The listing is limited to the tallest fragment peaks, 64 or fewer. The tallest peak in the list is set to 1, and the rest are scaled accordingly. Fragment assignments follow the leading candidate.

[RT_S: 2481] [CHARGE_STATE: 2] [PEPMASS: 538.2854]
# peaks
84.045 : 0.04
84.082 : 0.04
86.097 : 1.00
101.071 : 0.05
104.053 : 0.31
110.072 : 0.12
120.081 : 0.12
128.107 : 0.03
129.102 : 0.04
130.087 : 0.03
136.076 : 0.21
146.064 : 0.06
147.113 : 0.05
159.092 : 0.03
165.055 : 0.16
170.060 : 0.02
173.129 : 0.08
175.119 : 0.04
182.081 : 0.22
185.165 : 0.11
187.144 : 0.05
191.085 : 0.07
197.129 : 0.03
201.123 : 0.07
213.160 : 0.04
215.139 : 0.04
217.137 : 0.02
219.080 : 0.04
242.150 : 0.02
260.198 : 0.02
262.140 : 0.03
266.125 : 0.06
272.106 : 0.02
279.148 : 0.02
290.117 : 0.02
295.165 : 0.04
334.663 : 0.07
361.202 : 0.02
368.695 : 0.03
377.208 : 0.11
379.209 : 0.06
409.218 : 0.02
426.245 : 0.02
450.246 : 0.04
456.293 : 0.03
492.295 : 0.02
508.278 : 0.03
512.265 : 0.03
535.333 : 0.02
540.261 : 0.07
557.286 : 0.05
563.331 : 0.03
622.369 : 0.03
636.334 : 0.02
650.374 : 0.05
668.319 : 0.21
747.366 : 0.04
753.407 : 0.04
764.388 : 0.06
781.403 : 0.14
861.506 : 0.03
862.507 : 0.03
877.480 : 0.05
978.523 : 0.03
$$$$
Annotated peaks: 84.045 (imm(Q-NH3)) | 86.097 (imm(L/I)) | 101.071 (imm(Q)) | 104.053 (imm(M)) | 110.072 (imm(H)) | 136.076 (imm(Y)) | 182.081 (y1) | 191.085 (a2) | 219.080 (b2) | 242.150 (QI internal) | 266.125 (HQ internal) | 272.106 (b3-H2O) | 290.117 (b3) | 295.165 (y2) | 334.663 (b6^2) | 379.209 (LHQ internal) | 409.218 (SALH internal) | 450.246 (ALHQ internal) | 492.295 (LHQI internal) | 512.265 (a5) | 540.261 (b5) | 668.319 (b6) | 753.407 (a7) | 781.403 (b7)
Candidate: MSALHQIIY - secure, 99%
Modified residues: none
Formula: C49H78N12O13S
Theoretical neutral mass: 1074.5532 Da
Precursor mass error: +2.8 ppm
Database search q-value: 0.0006

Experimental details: For digestion, trypsin was used. For these spectra the fragmentation method was HCD.